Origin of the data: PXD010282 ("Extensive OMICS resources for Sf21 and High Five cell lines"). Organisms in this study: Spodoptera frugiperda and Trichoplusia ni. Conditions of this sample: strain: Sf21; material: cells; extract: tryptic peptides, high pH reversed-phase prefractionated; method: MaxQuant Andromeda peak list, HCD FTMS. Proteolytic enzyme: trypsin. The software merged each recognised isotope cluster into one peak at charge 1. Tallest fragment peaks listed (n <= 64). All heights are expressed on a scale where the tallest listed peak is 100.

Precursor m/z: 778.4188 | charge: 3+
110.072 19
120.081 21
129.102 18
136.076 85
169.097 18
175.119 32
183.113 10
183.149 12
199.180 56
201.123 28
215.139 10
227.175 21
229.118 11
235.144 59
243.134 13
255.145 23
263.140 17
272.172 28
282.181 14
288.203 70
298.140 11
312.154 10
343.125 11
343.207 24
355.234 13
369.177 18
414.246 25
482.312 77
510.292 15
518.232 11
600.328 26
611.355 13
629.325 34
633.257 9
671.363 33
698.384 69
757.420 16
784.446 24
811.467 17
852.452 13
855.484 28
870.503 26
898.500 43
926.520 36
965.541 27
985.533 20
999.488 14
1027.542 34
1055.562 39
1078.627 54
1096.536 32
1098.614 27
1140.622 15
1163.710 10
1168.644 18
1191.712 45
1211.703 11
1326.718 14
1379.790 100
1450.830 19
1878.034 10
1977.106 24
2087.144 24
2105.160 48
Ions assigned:
y1 175.119
y2 288.203
y5 629.325
y6 757.420
y7 870.503
y8 985.533
y9 1098.614
y10 1211.703
y12 1379.790
y13 1450.830
b2 263.140
y17-NH3++ 926.520
y19-NH3++ 1027.542
a2 235.144
internal-PAI 282.181
internal-PAILD 510.292
immonium F 120.081
immonium Y 136.076
Candidates, best first: {"VYDSGTIFAPAILDIKPEDLR": 0.99}
PTMs: none | Chemical formula: C107H169N25O33 | Precursor mass error: +1.3 ppm | Share of listed intensity explained: 36% | Bond coverage: 11 of 20 | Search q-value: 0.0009 | Precursor neutral mass: 2332.235 Da | Cleavage: one end was not made by the enzyme | Residues the ladder does not order: V1-Y2, D3-F8, P10-A11, P17-D19